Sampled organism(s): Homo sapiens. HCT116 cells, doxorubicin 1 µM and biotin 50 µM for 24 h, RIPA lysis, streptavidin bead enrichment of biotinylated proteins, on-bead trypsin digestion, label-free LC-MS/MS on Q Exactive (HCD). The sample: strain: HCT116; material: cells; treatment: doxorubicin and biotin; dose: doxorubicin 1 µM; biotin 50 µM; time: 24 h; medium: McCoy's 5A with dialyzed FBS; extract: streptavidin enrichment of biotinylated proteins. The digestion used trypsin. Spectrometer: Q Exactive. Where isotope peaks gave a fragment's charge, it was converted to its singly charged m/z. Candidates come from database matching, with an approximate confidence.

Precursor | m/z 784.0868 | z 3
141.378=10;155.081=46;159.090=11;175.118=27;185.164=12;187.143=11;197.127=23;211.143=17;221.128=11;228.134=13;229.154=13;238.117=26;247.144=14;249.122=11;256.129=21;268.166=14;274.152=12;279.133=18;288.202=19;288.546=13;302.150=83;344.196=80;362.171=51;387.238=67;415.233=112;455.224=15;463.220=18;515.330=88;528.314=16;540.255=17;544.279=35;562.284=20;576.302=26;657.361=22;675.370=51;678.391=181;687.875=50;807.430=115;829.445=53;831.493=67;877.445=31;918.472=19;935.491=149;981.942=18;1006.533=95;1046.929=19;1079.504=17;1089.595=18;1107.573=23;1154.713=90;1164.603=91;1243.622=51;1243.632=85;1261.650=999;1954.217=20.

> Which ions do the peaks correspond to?
175.118 is y_1 +R | 288.202 is y_2 +I | 515.330 is y_5 +GGI | 678.391 is y_6 +Y | 807.430 is y_7 +E | 935.491 is y_8 +Q | 1006.533 is y_9 +A | 1107.573 is y_10 +T | 1164.603 is y_11 +G | 1261.650 is y_12 +P | 687.875 is y_13(2+) +L | 576.302 is b_5 | 675.370 is b_6 +V | 829.445 is b_8 +PG | 1089.595 is b_10 +FL | 918.472 is y_8-17 | 1243.632 is y_12-18 | 197.127 is b_2-18 | 344.196 is b_3-18 | 657.361 is b_6-18 | 187.143 is a_2 | 155.081 is PG internal | 211.143 is LP internal | 221.128 is TF-28 internal | 228.134 is GGI internal | 238.117 is PGT-18 internal | 247.144 is FV internal | 249.122 is TF internal | 256.129 is PGT internal | 268.166 is LPG internal | 302.150 is PGF internal | 362.171 is FVD internal | 415.233 is PGFL internal | 455.224 is PGTAQ internal | 463.220 is TFVD internal

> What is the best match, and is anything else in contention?
1. ITFVDVPGFLPGTAQEYGGIIR (almost certain, 99%)

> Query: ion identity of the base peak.
m/z 1261.650 is due to y_12, that is, the last 12 residues (PGTAQEYGGIIR), charge 1+.

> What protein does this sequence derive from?
Propionyl-CoA carboxylase beta chain, mitochondrial (PCCB, P05166), residues 389 to 410.

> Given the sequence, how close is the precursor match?
Calculation gives m/z 784.0862, hence an error of +0.7 ppm.

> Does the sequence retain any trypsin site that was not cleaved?
No site was missed.